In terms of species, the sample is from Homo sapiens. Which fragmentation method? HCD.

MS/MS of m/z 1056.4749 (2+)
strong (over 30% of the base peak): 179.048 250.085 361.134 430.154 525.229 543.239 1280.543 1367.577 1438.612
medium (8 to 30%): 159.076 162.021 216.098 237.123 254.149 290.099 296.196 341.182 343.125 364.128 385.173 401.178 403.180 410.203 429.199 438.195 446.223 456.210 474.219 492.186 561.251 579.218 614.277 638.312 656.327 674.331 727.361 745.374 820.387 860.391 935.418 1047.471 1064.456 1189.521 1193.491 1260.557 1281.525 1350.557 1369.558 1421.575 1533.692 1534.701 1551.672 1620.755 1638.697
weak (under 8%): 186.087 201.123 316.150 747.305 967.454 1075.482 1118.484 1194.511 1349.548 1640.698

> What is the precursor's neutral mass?
Evaluating 2 × (m/z − 1.00728) gives 2110.935 Da.

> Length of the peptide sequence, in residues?
It has 20 residues.

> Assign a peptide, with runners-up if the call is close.
ASSDLSIASSEEDKLSQNAC(cam) [0.99]

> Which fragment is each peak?
159.076 b2
179.048 y1
186.087 internal NA
201.123 internal LS
216.098 internal SQ
250.085 y2
290.099 internal SSD
316.150 internal SDL
343.125 b4-H2O
361.134 b4
364.128 y3
401.178 internal SQNA
403.180 internal SSDL
446.223 a5
456.210 b5-H2O
474.219 b5
492.186 y4
543.239 b6-H2O
561.251 b6
579.218 y5
656.327 b7-H2O
674.331 b7
727.361 b8-H2O
745.374 b8
820.387 y7
935.418 y8
967.454 b19 2+
1047.471 p-H2O 2+
1064.456 y9
1193.491 y10
1280.543 y11
1349.548 y12-H2O
1350.557 y12-NH3
1367.577 y12
1421.575 y13-NH3
1438.612 y13
1533.692 y14-H2O
1534.701 y14-H2O 13C
1551.672 y14
1620.755 b16
1638.697 y15

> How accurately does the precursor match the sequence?
Theoretical m/z = 1056.4735, thus error = +1.3 ppm.

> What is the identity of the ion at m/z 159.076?
The identity of the m/z 159.076 peak is b2: the first 2 residues (AS), charge 1+.

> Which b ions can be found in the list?
b2, b4, b5, b6, b7, b8, b16 and b19.